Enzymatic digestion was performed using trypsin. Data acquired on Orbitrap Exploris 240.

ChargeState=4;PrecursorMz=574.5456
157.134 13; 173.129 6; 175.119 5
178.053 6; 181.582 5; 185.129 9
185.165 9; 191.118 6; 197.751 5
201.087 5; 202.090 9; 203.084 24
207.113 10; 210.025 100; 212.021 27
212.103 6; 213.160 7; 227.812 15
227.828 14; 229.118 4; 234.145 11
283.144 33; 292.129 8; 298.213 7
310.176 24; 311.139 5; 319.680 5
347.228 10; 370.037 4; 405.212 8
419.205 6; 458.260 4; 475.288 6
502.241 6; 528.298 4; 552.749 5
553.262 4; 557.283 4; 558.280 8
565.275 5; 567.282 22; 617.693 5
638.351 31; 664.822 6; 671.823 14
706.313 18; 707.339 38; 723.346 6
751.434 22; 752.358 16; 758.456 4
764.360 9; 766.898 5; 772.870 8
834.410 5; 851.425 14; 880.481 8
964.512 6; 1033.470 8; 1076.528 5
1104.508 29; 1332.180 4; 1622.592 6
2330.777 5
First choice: RFDTGEKIEGPNAELYQLSK - 99%
Modified residues: none; Molecular formula: C101H159N27O34; Calculated monoisotopic mass: 2294.1543 Da; Bonds covered: 11 of 19; Neutral mass: 2294.153 Da; Order taken from the database: R1-D3, T4-E6, I8-E9, P11-A13, S19-K20
Assigned peaks:
y2 234.145
y5^2 319.680
y3 347.228
internal LYQ 405.212
b3 419.205
y4-17 458.260
y4 475.288
b4-18 502.241
b10-18^2 558.280
b10^2 567.282
y5 638.351
b6 706.313
y6 751.434
b14-17^2 764.360
b14^2 772.870
b7 834.410
y7 880.481
b9 1076.528